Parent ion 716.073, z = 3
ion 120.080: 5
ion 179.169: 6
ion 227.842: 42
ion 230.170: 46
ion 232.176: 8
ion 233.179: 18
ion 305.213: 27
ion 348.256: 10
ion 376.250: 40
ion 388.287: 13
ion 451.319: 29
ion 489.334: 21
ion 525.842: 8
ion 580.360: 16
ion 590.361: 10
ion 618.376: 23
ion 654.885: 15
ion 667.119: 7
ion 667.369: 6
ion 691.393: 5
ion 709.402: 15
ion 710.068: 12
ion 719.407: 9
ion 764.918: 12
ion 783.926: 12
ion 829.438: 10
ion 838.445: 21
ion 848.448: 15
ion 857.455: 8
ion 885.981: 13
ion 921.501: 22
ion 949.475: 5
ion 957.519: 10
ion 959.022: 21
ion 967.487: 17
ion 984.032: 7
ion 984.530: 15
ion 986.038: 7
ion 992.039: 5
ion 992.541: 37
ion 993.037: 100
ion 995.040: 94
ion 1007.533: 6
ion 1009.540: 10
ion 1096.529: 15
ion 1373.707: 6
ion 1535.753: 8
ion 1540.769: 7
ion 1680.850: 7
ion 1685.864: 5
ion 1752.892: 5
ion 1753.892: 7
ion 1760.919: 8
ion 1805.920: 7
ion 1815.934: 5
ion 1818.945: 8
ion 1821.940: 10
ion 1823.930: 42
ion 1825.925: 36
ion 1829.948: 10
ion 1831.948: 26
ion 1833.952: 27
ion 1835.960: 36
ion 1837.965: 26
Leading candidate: (tmtpro)-ALEK(tmtpro)EEEEEK(tmtpro) (0.99)
PTMs: a TMTpro tag on the N-terminus, a TMTpro tag on K4 and a TMTpro tag on K10 | Formula: C75[13C]21H159N15[15N]6O32 | Calculated mass: 2145.1987 Da | Matched intensity: 31% | Cleavages seen: 9 of 9 | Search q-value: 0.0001 | Protein match: Pre-mRNA-processing factor 40 homolog A (PRPF40A, O75400) | Location: 587-596 | Organism: Homo sapiens
Labelled peaks:
ion	m/z
tag ion	305.21
a1	348.26
b1	376.25
y1	451.32
b2	489.33
b4^2	525.84
y2	580.36
b5^2	590.36
b3	618.38
b6^2	654.89
y3-H2O	691.39
y3	709.40
prec-H2O^3	710.07
b7^2	719.41
y7^2	764.92
b8^2	783.93
y8^2	829.44
y4	838.45
b9^2	848.45
y9^2	885.98
y5-H2O	949.48
y5	967.49
y6	1096.53

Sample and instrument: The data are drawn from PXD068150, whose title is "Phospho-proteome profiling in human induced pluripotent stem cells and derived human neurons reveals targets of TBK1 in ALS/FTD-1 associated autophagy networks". The sample originates from Homo sapiens. Sample conditions: method: TMTpro 18-plex, Orbitrap HCD MS2. Proteolytic enzyme: trypsin. Peptide fragmentation: HCD.